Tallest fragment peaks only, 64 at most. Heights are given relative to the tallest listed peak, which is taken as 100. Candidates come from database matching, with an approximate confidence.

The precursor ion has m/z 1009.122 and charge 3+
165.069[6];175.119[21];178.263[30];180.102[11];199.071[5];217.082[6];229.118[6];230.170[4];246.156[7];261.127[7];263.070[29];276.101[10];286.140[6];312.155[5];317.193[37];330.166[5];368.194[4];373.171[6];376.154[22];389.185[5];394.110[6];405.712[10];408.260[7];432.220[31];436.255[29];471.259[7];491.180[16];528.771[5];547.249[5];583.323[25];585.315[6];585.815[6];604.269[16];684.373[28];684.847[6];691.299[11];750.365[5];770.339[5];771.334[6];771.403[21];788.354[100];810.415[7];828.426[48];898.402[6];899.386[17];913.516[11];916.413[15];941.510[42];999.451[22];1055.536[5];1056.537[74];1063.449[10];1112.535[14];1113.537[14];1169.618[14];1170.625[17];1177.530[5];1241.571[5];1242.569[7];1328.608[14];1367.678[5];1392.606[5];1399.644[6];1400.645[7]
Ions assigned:
175.119: y1
199.071: int SE-H2O
217.082: int SE
229.118: int ID
246.156: y2
261.127: int LM[+15.9949]
263.070: int DM[+15.9949]
276.101: int M[+15.9949]Q
286.140: int GID
312.155: int SEL-H2O
317.193: y3
330.166: int SEL
373.171: int SGID
389.185: int LM[+15.9949]Q
394.110: int MDM[+15.9949]
408.260: a1
432.220: y4
436.255: b1
547.249: y5
583.323: b2
604.269: y6
684.373: b3
691.299: y7
770.339: y8-H2O
771.334: y8-NH3
771.403: b4
788.354: y8
810.415: b5-H2O
828.426: b5
898.402: y9-H2O
899.386: y9-NH3
913.516: a6
916.413: y9
941.510: b6
999.451: y10-CH4SO
1056.537: b7
1063.449: y10
1112.535: y11-CH4SO
1113.537: y11-CH4SO 13C
1169.618: b8
1170.625: b8 13C
1241.571: y12-CH4SO
1242.569: y12-CH4SO 13C
1328.608: y13-CH4SO
1392.606: y13
1399.644: y14-CH4SO
1400.645: y14-CH4SO 13C
Sequence: [+304.2071]-MFTSGIDLMDM[+15.9949]ASELM[+15.9949]QPSGDDAAR
Match probability: 0.55
Other candidates: [+304.2071]-MFTSGIDLM[+15.9949]DMASELM[+15.9949]QPSGDDAAR (0.45)
Source protein: Delta(3,5)-Delta(2,4)-dienoyl-CoA isomerase, mitochondrial (Ech1, O35459)
Protein positions: 112-136

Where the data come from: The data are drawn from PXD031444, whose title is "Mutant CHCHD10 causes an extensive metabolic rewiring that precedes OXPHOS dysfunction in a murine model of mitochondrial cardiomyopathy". The sample was obtained from Mus musculus. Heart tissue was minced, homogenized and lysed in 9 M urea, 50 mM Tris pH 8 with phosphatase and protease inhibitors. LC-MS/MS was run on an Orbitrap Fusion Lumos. Experimental condition: material: heart. Proteins were cut into peptides with trypsin. Fragment spectra were generated by HCD and measured on Orbitrap Fusion Lumos.